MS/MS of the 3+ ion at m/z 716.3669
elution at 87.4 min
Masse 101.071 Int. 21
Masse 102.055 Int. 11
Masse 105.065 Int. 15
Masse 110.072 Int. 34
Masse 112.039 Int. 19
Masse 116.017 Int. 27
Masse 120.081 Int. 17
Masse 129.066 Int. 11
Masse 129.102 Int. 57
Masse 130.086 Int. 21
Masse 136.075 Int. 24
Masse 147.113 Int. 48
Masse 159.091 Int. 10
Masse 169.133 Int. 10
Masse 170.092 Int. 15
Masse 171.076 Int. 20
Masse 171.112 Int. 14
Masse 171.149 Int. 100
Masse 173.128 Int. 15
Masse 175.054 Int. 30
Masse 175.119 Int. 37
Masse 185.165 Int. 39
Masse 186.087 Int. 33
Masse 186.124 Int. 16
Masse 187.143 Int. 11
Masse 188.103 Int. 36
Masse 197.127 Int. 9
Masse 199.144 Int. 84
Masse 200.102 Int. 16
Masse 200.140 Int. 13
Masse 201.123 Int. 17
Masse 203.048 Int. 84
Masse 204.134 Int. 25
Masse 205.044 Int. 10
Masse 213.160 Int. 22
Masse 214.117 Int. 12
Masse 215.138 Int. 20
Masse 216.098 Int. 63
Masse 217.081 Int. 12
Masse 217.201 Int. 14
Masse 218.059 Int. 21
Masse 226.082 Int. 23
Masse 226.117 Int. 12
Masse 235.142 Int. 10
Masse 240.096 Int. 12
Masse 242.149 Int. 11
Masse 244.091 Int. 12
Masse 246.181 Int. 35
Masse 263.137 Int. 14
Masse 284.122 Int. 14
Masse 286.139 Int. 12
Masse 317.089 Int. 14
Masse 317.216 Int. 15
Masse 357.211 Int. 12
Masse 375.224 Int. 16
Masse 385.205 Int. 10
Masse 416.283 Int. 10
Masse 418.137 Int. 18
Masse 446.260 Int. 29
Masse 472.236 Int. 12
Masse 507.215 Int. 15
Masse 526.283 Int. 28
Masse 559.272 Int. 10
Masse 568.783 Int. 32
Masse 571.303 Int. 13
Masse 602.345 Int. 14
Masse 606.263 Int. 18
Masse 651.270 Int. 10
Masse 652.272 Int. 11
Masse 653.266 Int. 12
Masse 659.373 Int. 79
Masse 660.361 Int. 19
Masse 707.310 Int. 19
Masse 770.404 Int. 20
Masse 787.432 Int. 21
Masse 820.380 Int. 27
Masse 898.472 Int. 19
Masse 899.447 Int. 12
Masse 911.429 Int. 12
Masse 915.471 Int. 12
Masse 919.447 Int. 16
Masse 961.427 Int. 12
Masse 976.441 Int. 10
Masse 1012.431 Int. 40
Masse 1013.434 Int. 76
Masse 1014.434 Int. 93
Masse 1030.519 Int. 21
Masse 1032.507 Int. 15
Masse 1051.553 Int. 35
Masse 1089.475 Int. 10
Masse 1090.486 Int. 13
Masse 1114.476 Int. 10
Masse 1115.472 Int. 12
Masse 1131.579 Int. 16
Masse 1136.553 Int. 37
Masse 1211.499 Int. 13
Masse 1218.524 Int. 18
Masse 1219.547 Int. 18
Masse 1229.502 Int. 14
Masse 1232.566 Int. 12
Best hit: VVLGDSVSTGTTDQQGGVAEVK
Assignment confidence: near certain
Alternatives: -
PTMs: none
Molecular formula: C89H151N25O36
Explained intensity: 29%
Cleavages seen: 11 of 21
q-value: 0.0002
Species: Homo sapiens
Observed mass: 2146.079 Da
Order taken from the database: L3-S6, V7-G10, D13-Q14, G17-V18
Labelled peaks:
- 147.113: y1 +K
- 246.181: y2 +V
- 375.224: y3 +E
- 446.260: y4 +A
- 602.345: y6 +GV
- 659.373: y7 +G
- 787.432: y8 +Q
- 1030.519: y10 +DQ
- 199.144: b2 +VV
- 571.303: b6
- 915.471: b10
- 129.102: y1-18
- 130.086: y1-17
- 357.211: y3-18
- 770.404: y8-17
- 898.472: y9-17
- 171.149: a2
- 214.117: int(GGV)
- 286.139: int(LGD)
- 101.071: Imm-Q
- 102.055: Imm-E

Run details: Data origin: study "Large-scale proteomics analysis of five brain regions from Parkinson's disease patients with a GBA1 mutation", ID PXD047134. The sample analysed here came from Homo sapiens. Recorded for this sample: material: brain tissue; clinical group: idiopathic Parkinson's disease. The proteins were cleaved with trypsin. MS instrument: Q Exactive HF | fragmentation: HCD.